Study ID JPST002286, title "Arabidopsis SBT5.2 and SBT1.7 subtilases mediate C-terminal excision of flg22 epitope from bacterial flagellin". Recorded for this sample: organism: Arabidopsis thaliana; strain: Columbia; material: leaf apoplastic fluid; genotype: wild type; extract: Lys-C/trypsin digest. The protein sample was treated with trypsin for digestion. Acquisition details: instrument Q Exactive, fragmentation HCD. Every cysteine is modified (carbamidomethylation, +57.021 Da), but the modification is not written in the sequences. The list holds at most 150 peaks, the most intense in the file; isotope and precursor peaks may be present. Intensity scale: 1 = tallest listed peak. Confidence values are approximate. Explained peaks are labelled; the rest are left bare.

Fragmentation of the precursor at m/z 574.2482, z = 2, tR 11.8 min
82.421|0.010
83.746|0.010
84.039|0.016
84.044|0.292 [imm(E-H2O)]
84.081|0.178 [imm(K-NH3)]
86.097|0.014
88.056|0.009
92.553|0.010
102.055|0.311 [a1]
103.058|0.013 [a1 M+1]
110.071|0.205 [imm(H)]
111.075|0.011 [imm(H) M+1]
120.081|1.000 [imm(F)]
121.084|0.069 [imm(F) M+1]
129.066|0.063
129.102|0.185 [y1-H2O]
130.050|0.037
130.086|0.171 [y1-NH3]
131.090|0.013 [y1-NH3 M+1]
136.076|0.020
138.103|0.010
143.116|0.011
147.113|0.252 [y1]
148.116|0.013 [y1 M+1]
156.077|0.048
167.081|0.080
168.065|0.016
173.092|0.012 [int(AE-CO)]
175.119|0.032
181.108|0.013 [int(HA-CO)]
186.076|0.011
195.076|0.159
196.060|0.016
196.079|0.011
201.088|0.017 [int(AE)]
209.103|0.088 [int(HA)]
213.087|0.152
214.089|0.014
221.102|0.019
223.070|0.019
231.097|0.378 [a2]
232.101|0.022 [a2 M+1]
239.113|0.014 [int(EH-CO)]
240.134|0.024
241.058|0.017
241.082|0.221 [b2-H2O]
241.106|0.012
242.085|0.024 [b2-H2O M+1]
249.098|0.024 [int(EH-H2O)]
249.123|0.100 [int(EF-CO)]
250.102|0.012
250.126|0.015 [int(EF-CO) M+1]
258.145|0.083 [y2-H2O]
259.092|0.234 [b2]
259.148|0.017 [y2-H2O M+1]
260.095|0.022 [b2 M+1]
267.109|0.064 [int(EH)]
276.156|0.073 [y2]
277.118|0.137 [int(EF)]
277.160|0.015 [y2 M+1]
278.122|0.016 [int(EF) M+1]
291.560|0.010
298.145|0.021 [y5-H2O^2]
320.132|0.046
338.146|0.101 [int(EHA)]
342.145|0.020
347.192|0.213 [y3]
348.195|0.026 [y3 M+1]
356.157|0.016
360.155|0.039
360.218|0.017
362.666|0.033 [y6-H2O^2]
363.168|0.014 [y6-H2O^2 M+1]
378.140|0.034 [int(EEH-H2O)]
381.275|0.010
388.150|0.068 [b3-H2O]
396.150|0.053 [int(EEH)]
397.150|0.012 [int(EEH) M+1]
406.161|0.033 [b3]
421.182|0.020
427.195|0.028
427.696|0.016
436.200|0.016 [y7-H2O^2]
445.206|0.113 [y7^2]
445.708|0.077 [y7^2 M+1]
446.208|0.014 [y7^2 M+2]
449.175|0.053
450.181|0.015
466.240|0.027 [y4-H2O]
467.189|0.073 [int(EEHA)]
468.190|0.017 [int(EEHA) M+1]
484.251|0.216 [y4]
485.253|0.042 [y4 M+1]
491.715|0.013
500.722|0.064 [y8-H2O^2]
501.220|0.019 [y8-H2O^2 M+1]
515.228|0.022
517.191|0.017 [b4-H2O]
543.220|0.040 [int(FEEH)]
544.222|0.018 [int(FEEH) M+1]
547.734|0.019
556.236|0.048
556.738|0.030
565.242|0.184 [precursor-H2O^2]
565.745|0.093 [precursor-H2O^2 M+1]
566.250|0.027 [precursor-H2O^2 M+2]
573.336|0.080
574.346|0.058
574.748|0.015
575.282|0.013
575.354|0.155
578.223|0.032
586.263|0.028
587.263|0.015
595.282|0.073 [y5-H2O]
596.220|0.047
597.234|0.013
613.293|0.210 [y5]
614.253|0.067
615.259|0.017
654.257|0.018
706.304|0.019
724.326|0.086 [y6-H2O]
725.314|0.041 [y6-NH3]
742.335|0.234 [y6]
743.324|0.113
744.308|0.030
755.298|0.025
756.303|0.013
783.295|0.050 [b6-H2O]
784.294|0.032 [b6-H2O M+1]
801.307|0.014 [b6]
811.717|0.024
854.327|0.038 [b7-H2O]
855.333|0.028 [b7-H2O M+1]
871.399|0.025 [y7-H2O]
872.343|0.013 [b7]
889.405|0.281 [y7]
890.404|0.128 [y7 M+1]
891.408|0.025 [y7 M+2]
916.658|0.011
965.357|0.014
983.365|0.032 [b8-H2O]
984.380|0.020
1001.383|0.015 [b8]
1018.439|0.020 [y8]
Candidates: {"EEFEEHAEK": "99%"}
Calculated mass: 1146.4829 Da | Precursor mass error: -0.9 ppm | Bonds covered: 8 of 8 | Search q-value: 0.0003 | Order not fixed by the main ion series: none